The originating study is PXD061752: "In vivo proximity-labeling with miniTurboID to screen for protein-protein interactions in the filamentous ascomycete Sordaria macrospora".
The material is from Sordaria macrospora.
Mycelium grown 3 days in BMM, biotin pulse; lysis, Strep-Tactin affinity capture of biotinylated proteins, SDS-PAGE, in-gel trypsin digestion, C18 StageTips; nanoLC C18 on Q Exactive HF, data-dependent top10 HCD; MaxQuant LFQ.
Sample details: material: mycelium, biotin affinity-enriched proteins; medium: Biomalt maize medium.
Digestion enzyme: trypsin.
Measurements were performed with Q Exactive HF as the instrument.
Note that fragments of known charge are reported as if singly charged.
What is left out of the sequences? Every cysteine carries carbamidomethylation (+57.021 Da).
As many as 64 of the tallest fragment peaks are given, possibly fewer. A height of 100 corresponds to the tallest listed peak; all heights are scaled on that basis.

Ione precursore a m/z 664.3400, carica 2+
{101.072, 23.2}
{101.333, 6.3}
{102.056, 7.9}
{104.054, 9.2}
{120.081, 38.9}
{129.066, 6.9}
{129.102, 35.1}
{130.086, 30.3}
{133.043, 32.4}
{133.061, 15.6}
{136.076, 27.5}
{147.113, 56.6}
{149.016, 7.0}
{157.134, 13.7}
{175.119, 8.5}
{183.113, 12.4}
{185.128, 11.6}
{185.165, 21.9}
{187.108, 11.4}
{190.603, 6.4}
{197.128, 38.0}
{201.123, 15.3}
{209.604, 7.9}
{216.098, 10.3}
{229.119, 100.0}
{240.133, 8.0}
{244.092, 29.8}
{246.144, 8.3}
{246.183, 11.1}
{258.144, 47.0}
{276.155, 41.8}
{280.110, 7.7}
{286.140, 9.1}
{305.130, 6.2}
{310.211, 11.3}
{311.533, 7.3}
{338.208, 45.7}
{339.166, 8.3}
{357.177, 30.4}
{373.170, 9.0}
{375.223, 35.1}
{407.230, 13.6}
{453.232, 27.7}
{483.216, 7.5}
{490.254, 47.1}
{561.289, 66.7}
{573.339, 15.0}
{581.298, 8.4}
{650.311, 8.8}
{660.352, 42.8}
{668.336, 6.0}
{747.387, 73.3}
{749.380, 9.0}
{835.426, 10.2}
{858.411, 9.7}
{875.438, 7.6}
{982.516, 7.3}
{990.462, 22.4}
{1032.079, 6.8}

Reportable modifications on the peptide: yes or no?
Yes. The peptide carries the following: cyclisation to pyroglutamate on the N-terminus.

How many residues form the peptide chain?
Length: 12 residues.

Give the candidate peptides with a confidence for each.
(-17.03)-QILDQSVADVEK - almost certain

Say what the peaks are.
147.113,y1
276.155,y2
375.223,y3
490.254,y4
561.289,y5
660.352,y6
747.387,y7
875.438,y8
990.462,y9
338.208,b3
453.232,b4
581.298,b5
668.336,b6
129.102,y1-H2O
130.086,y1-NH3
258.144,y2-H2O
858.411,y8-NH3
650.311,b6-H2O
749.380,b7-H2O
197.128,a2
310.211,a3
187.108,internal-SV
201.123,internal-LD-CO
216.098,internal-QS
229.119,internal-LD
244.092,internal-DQ
286.140,internal-VAD
357.177,internal-LDQ
373.170,internal-SVAD
101.072,Q immonium
102.056,E immonium

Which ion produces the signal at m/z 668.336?
For m/z 668.336, the assignment is b6: the first 6 residues (QILDQS), charge 1+.

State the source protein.
ATP synthase subunit 4 (SMACR_00437, A0A8S8ZMA4), residues 225 to 236.

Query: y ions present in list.
y1, y2, y3, y4, y5, y6, y7, y8 and y9.

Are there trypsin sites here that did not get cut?
No missed cleavages.